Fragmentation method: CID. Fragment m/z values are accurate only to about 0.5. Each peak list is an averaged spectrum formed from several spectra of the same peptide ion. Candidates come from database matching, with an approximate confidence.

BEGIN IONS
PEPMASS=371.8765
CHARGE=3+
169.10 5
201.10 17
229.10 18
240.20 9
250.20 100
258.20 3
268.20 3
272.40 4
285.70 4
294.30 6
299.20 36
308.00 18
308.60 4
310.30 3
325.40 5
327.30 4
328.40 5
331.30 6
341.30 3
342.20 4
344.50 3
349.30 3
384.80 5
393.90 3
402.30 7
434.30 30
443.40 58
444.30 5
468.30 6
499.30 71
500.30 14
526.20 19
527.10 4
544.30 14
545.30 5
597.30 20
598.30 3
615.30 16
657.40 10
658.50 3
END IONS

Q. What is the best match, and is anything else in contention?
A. {"DLVESAPAALK": "99%"}

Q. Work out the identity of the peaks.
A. 201.10 -> a2, 229.10 -> b2, 250.20 -> y5(2+), 285.70 -> y6(2+), 299.20 -> b6-H2O(2+), 308.00 -> b6(2+), 331.30 -> y3, 393.90 -> y8(2+), 402.30 -> y4, 434.30 -> y9-H2O(2+), 443.40 -> y9(2+), 499.30 -> y5, 500.30 -> y5 iso1, 526.20 -> b5-H2O, 527.10 -> b5-H2O iso1, 544.30 -> b5, 545.30 -> b5 iso1, 597.30 -> b6-H2O, 598.30 -> b6-H2O iso1, 615.30 -> b6, 657.40 -> y7, 658.50 -> y7 iso1

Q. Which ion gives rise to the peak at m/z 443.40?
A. What appears at m/z 443.40 is y9(2+), namely the last 9 residues (VESAPAALK), charge 2+.